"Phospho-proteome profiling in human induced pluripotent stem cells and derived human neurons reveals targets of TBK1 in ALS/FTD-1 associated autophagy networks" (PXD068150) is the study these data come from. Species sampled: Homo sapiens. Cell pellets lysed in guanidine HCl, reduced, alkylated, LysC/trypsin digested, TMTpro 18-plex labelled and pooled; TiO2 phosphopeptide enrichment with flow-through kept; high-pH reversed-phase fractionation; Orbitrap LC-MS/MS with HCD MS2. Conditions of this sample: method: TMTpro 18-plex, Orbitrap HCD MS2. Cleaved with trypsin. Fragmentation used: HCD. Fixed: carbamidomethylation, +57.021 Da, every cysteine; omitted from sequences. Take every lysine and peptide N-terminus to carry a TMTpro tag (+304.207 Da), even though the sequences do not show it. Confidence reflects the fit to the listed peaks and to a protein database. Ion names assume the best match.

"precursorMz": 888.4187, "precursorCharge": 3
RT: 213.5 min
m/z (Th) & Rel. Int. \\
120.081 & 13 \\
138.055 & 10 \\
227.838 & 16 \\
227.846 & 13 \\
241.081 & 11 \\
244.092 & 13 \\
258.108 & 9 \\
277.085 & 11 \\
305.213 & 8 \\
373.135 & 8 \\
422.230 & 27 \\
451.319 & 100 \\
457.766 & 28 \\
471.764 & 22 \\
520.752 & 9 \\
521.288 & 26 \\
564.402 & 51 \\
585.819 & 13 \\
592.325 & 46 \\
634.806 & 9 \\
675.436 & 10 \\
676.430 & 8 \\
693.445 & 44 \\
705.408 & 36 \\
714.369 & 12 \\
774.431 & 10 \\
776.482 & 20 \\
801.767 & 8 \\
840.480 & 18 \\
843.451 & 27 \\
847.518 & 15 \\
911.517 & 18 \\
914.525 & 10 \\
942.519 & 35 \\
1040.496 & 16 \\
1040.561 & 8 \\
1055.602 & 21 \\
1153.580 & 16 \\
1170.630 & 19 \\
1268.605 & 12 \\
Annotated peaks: y1 +K = 451.32, y2 +I = 564.40, y3 +E = 693.45, y4 +M[Oxidation] = 840.48, y5 +A = 911.52, y6 +E = 1040.56, b2 +SE = 521.29, b3 +A = 592.33, b4 +L = 705.41, y3-H2O = 675.44, y4-CH4SO = 776.48, y5-CH4SO = 847.52, b5-H3PO4 = 774.43, b7-H3PO4 = 1040.50, b8-H3PO4 = 1153.58, b9-H3PO4 = 1268.61, internal DQ = 244.09, internal QE = 258.11, internal M[Oxidation]E = 277.09, internal DQE = 373.14, whole tag = 305.21
Suggested sequence: SEALS[Phospho]S[Phospho]VLDQEEAM[Oxidation]EIK
P(correct): 99%
Modifications: phosphorylation on S5, phosphorylation on S6 and oxidation on M14
Backbone bonds with an ion: 9 of 16
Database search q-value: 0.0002
Taxon: Homo sapiens